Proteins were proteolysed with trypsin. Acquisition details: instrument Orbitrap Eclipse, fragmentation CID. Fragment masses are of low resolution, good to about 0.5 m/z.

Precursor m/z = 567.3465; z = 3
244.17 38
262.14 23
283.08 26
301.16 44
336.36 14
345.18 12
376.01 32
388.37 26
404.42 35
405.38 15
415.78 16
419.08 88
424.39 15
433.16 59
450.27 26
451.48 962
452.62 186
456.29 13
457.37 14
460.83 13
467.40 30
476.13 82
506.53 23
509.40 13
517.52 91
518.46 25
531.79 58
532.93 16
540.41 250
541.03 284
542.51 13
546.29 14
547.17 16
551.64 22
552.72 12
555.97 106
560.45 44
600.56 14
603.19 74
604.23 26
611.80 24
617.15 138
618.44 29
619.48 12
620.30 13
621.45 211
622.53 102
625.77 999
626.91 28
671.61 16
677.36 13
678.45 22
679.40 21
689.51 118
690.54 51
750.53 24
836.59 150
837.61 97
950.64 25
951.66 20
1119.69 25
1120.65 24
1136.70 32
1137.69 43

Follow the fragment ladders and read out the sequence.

The precursor, m/z 567.3465 with charge state 3+, has neutral mass 1699.018 Da.

For the y series, read from the C-terminus and start from water plus a proton (19.018):
y1 451.48: +432.46 = K(+304.21)
y3 621.45: +169.97 = a mass that would fit A + V, or G + L/I
y4 750.53: +129.08 = E
The whole peptide (MH+) lies 949.49 above the last y ion, matching an unresolved gap

b ions: N-terminus first, starting mass one proton (1.007):
b1 404.42: +403.41 = V with the terminal +304.21
b2 517.52: +113.10 = L/I
b3 618.44: +100.92 = T
b4 689.51: +71.07 = A
b5 836.59: +147.08 = F
b6 950.64: +114.05 = N
b? 1136.70: +186.06 = a mass that would fit W, or A + D, or E + G, or S + V
Spacing between the final b ion and MH+ minus water: 545.31 = a mass that would fit K(+304.21) + L/I

Between the cleavages of b 1136.70 and y 621.45, by the precursor mass: 57.12 = G
Between the cleavages of b 1136.70 and y 451.48, by the precursor mass: 112.85 = L/I

Peptide match (+304.21)-VITAFNEGLK(+304.21); calc. mass 1699.017 Da. The mass differences alone cannot distinguish L from I.

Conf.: firm
Fragment matches:
404.42: b(1)
419.08: b(5)(2+)
451.48: y(1)
452.62: y(1) M+1
476.13: b(6)(2+)
506.53: y(6)(2+)
517.52: b(2)
518.46: b(2) M+1
540.41: b(7)(2+)
618.44: b(3)
619.48: b(3) M+1
621.45: y(3)
622.53: y(3) M+1
625.77: b(9)(2+)
689.51: b(4)
690.54: b(4) M+1
750.53: y(4)
836.59: b(5)
837.61: b(5) M+1
950.64: b(6)
1119.69: b(8)-NH3
1136.70: b(8)